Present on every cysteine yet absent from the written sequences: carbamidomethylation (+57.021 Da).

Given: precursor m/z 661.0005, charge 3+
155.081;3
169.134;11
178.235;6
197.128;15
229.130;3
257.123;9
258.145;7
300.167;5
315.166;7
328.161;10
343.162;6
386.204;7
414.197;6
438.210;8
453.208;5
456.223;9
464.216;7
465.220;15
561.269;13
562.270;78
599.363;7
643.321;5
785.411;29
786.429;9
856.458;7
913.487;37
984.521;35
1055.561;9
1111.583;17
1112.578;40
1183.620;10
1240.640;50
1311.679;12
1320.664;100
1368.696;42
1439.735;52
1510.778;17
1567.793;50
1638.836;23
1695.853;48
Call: N[+0.9840]GLGAGAAGAGAGAAGAGEGARPAK
Estimated confidence: moderate
Precursor neutral mass: 1979.980 Da
Assigned peaks: 257.123 -> int(GAGA) | 258.145 -> a3 | 315.166 -> a4 | 343.162 -> b4 | 386.204 -> a5 | 414.197 -> b5 | 453.208 -> b6-H2O | 599.363 -> y6 | 856.458 -> y9 | 913.487 -> y10 | 984.521 -> y11 | 1055.561 -> y12 | 1112.578 -> y13 | 1183.620 -> y14 | 1240.640 -> y15 | 1311.679 -> y16 | 1368.696 -> y17 | 1439.735 -> y18 | 1510.778 -> y19 | 1567.793 -> y20 | 1638.836 -> y21 | 1695.853 -> y22

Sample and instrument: Species in the dataset: Spodoptera frugiperda and Trichoplusia ni. Protease used: trypsin. Multiply charged fragments may be listed at their singly charged m/z, since the data were charge-deconvoluted.